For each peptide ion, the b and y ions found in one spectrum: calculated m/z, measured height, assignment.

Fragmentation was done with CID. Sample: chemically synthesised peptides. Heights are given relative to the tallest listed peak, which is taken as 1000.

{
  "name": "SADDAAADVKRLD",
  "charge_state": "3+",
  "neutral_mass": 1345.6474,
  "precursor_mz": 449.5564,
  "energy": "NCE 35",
  "msms": [[134.045, 8, "y1"], [159.076, 1000, "b2"], [202.119, 19, "y3++"], [247.129, 14, "y2"], [266.166, 34, "y4++"], [274.103, 331, "b3"], [315.700, 828, "y5++"], [373.214, 180, "y6++"], [389.130, 162, "b4"], [403.230, 76, "y3"], [408.732, 149, "y7++"], [444.251, 26, "y8++"], [460.167, 54, "b5"], [472.720, 5, "b10++"], [479.769, 879, "y9++"], [531.205, 133, "b6"], [531.325, 133, "y4"], [537.283, 36, "y10++"], [550.770, 9, "b11++"], [602.242, 23, "b7"], [607.312, 43, "b12++"], [630.315, 877, "y12++"], [630.393, 877, "y5"], [717.269, 145, "b8"], [745.420, 54, "y6"], [816.337, 26, "b9"], [816.457, 26, "y7"], [887.495, 6, "y8"], [944.432, 1, "b10"], [958.532, 1, "y9"]]
}

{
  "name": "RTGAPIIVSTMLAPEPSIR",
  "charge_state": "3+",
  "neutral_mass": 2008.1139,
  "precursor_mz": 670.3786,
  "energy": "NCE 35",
  "msms": [[193.611, 1, "b4++"], [236.648, 1, "y4++"], [242.137, 3, "b5++"], [258.156, 2, "b2"], [288.203, 7, "y2"], [301.169, 2, "y5++"], [315.178, 2, "b3"], [349.695, 52, "y6++"], [355.221, 5, "b7++"], [375.235, 2, "y3"], [385.214, 12, "y7++"], [386.215, 9, "b4"], [404.756, 22, "b8++"], [441.756, 5, "y8++"], [448.272, 9, "b9++"], [472.288, 90, "y4"], [483.267, 3, "b5"], [498.795, 22, "b10++"], [507.276, 11, "y9++"], [564.316, 81, "b11++"], [596.352, 21, "b6"], [601.316, 18, "y11++"], [601.330, 18, "y5"], [620.858, 463, "b12++"], [650.850, 8, "y12++"], [656.376, 830, "b13++"], [698.383, 1000, "y6"], [704.903, 10, "b14++"], [707.392, 20, "y13++"], [709.436, 15, "b7"], [769.420, 377, "y7"], [769.424, 377, "b15++"], [808.504, 18, "b8"], [812.461, 15, "y15++"], [817.950, 3, "b16++"], [847.979, 8, "y16++"], [861.466, 17, "b17++"], [876.490, 3, "y17++"], [882.504, 141, "y8"], [895.536, 10, "b9"], [918.008, 86, "b18++"], [927.014, 7, "y18++"], [996.584, 10, "b10"], [1013.545, 16, "y9"], [1114.593, 4, "y10"], [1127.624, 13, "b11"], [1201.625, 1, "y11"], [1240.708, 6, "b12"], [1300.693, 1, "y12"], [1311.745, 18, "b13"], [1413.777, 1, "y13"], [1537.841, 1, "b15"], [1634.893, 1, "b16"]]
}

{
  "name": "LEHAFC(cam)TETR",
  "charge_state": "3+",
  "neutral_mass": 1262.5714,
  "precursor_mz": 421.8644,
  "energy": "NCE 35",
  "msms": [[175.119, 126, "y1"], [203.108, 20, "y3++"], [226.119, 29, "b4++"], [243.134, 81, "b2"], [253.632, 56, "y4++"], [276.167, 557, "y2"], [299.653, 131, "b5++"], [333.647, 185, "y5++"], [379.668, 529, "b6++"], [380.193, 148, "b3"], [405.209, 580, "y3"], [407.182, 147, "y6++"], [430.192, 53, "b7++"], [442.700, 47, "y7++"], [451.230, 82, "b4"], [494.713, 188, "b8++"], [506.257, 1000, "y4"], [511.230, 90, "y8++"], [575.751, 130, "y9++"], [598.298, 189, "b5"], [666.288, 122, "y5"], [758.329, 98, "b6"], [859.377, 20, "b7"], [884.393, 3, "y7"]]
}

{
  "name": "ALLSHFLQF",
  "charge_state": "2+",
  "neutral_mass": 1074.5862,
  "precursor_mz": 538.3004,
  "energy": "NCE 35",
  "msms": [[166.086, 155, "y1"], [185.128, 50, "b2"], [294.145, 174, "y2"], [298.213, 25, "b3"], [335.190, 1, "b6++"], [346.182, 1, "y5++"], [385.245, 17, "b4"], [391.732, 51, "b7++"], [407.229, 14, "y3"], [446.240, 165, "y7++"], [455.761, 1000, "b8++"], [502.782, 13, "y8++"], [522.303, 45, "b5"], [554.297, 26, "y4"], [669.372, 49, "b6"], [691.356, 14, "y5"], [778.388, 57, "y6"], [782.456, 505, "b7"], [891.472, 135, "y7"], [910.515, 638, "b8"], [1004.556, 1, "y8"]]
}

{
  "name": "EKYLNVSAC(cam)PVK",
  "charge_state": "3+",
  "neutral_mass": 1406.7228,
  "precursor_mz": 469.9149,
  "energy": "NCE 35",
  "msms": [[147.113, 46, "y1"], [172.121, 8, "y3++"], [211.108, 3, "b3++"], [246.181, 6, "y2"], [252.136, 16, "y4++"], [258.145, 4, "b2"], [267.650, 2, "b4++"], [287.655, 66, "y5++"], [324.671, 13, "b5++"], [331.171, 418, "y6++"], [343.234, 208, "y3"], [374.205, 101, "b6++"], [380.705, 166, "y7++"], [417.721, 65, "b7++"], [421.208, 9, "b3"], [437.726, 36, "y8++"], [453.240, 33, "b8++"], [494.268, 6, "y9++"], [503.265, 201, "y4"], [533.255, 7, "b9++"], [534.292, 11, "b4"], [574.302, 633, "y5"], [581.782, 45, "b10++"], [631.316, 137, "b11++"], [639.847, 8, "y11++"], [648.335, 46, "b5"], [661.334, 1000, "y6"], [747.404, 48, "b6"], [760.402, 62, "y7"], [834.436, 6, "b7"], [874.445, 2, "y8"], [905.473, 1, "b8"], [987.529, 2, "y9"], [1162.556, 1, "b10"]]
}

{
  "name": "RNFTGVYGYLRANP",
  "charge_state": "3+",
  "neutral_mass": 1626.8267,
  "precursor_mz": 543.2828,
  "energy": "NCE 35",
  "msms": [[229.130, 2, "y4++"], [230.114, 56, "y2"], [260.137, 1, "b4++"], [271.151, 4, "b2"], [285.672, 16, "y5++"], [301.151, 60, "y3"], [338.182, 168, "b6++"], [367.203, 148, "y6++"], [395.714, 180, "y7++"], [418.220, 31, "b3"], [419.714, 571, "b7++"], [448.225, 683, "b8++"], [457.252, 418, "y4"], [477.246, 845, "y8++"], [519.267, 33, "b4"], [526.780, 17, "y9++"], [529.756, 587, "b9++"], [555.291, 7, "y10++"], [570.336, 539, "y5"], [576.289, 163, "b5"], [586.298, 283, "b10++"], [664.349, 430, "b11++"], [675.357, 1000, "b6"], [679.349, 5, "y12++"], [699.867, 519, "b12++"], [733.399, 333, "y6"], [736.370, 4, "y13++"], [756.889, 189, "b13++"], [790.421, 504, "y7"], [838.421, 292, "b7"], [895.442, 198, "b8"], [953.484, 122, "y8"], [1058.505, 61, "b9"], [1109.574, 1, "y10"], [1210.621, 1, "y11"]]
}

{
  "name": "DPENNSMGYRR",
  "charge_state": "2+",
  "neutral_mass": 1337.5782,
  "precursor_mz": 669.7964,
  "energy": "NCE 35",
  "msms": [[213.087, 2, "b2"], [331.220, 1, "y2"], [342.130, 1, "b3"], [385.192, 1, "y6++"], [442.214, 1, "y7++"], [456.173, 1, "b4"], [494.283, 1, "y3"], [499.235, 35, "y8++"], [551.305, 1, "y4"], [563.757, 16, "y9++"], [570.215, 2, "b5"], [582.741, 4, "b10++"], [612.283, 1000, "y10++"], [657.247, 1, "b6"], [682.345, 1, "y5"], [769.377, 1, "y6"], [788.288, 1, "b7"], [845.309, 1, "b8"], [997.463, 1, "y8"], [1008.373, 1, "b9"], [1164.474, 3, "b10"], [1223.559, 1, "y10"]]
}

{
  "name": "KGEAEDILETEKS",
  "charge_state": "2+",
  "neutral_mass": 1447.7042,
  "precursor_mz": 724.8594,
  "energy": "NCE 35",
  "msms": [[234.145, 72, "y2"], [315.166, 28, "b3"], [363.187, 45, "y3"], [372.182, 3, "b7++"], [386.203, 42, "b4"], [428.724, 28, "b8++"], [464.235, 174, "y4"], [493.245, 8, "b9++"], [515.246, 108, "b5"], [543.769, 50, "b10++"], [593.278, 171, "y5"], [608.291, 1, "b11++"], [630.273, 261, "b6"], [632.301, 7, "y11++"], [672.338, 443, "b12++"], [706.362, 251, "y6"], [743.357, 223, "b7"], [819.446, 254, "y7"], [856.441, 371, "b8"], [934.473, 114, "y8"], [985.484, 658, "b9"], [1063.515, 51, "y9"], [1086.531, 312, "b10"], [1134.552, 81, "y10"], [1215.574, 1000, "b11"], [1263.595, 39, "y11"], [1320.617, 271, "y12"], [1343.669, 13, "b12"]]
}

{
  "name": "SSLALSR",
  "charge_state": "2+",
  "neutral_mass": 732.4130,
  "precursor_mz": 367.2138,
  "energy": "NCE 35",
  "msms": [[175.071, 393, "b2"], [175.119, 393, "y1"], [262.151, 292, "y2"], [280.182, 436, "y5++"], [288.155, 226, "b3"], [323.698, 44, "y6++"], [359.193, 438, "b4"], [375.235, 627, "y3"], [446.272, 952, "y4"], [472.277, 179, "b5"], [559.309, 1000, "b6"], [559.356, 1000, "y5"], [646.388, 18, "y6"]]
}

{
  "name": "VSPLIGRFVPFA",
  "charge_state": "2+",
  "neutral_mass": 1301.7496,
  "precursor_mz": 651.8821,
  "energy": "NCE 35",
  "msms": [[187.108, 1, "b2"], [237.123, 24, "y2"], [284.160, 1, "b3"], [334.176, 488, "y3"], [362.229, 1, "b7++"], [397.221, 11, "y7++"], [397.245, 11, "b4"], [433.245, 21, "y4"], [435.763, 3, "b8++"], [485.298, 19, "b9++"], [510.305, 39, "y9++"], [510.329, 39, "b5"], [533.824, 49, "b10++"], [558.832, 417, "y10++"], [567.350, 6, "b6"], [580.313, 5, "y5"], [602.348, 11, "y11++"], [607.358, 105, "b11++"], [723.451, 13, "b7"], [736.414, 9, "y6"], [793.436, 87, "y7"], [870.520, 37, "b8"], [906.520, 30, "y8"], [969.588, 1000, "b9"], [1019.604, 4, "y9"], [1066.641, 1, "b10"], [1116.656, 13, "y10"], [1203.688, 1, "y11"], [1213.709, 1, "b11"]]
}

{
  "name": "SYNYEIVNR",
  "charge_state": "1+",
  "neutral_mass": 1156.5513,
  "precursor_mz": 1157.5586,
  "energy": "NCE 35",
  "msms": [[365.146, 87, "b3"], [388.230, 66, "y3"], [501.314, 1000, "y4"], [528.209, 156, "b4"], [630.357, 107, "y5"], [657.251, 253, "b5"], [770.336, 211, "b6"], [793.420, 313, "y6"], [869.404, 118, "b7"], [907.463, 154, "y7"], [983.447, 18, "b8"], [1070.526, 92, "y8"]]
}

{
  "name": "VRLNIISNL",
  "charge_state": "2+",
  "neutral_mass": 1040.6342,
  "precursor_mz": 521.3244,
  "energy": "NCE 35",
  "msms": [[242.156, 8, "b4++"], [246.145, 62, "y2"], [256.177, 23, "b2"], [333.177, 203, "y3"], [355.240, 24, "b6++"], [369.261, 7, "b3"], [446.261, 268, "y4"], [455.777, 1000, "b8++"], [483.304, 21, "b4"], [559.345, 15, "y5"], [596.388, 172, "b5"], [673.388, 4, "y6"], [709.472, 397, "b6"], [786.472, 33, "y7"], [796.504, 117, "b7"], [910.547, 133, "b8"]]
}

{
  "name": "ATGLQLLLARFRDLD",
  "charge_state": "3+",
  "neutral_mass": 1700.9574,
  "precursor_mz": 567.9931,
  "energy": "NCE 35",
  "msms": [[173.092, 17, "b2"], [230.114, 4, "b3"], [247.129, 7, "y2"], [333.166, 1, "y5++"], [343.198, 24, "b4"], [362.156, 2, "y3"], [411.217, 10, "y6++"], [446.735, 31, "y7++"], [471.256, 15, "b5"], [503.277, 54, "y8++"], [518.257, 13, "y4"], [519.327, 10, "b10++"], [559.819, 68, "y9++"], [584.340, 3, "b6"], [592.861, 1, "b11++"], [616.362, 162, "y10++"], [665.325, 6, "y5"], [670.912, 10, "b12++"], [680.391, 365, "y11++"], [697.424, 10, "b7"], [728.425, 29, "b13++"], [736.933, 147, "y12++"], [765.444, 1000, "y13++"], [784.967, 227, "b14++"], [810.508, 6, "b8"], [815.967, 89, "y14++"], [821.426, 66, "y6"], [881.545, 2, "b9"], [892.464, 4, "y7"], [1005.548, 1, "y8"], [1037.647, 1, "b10"]]
}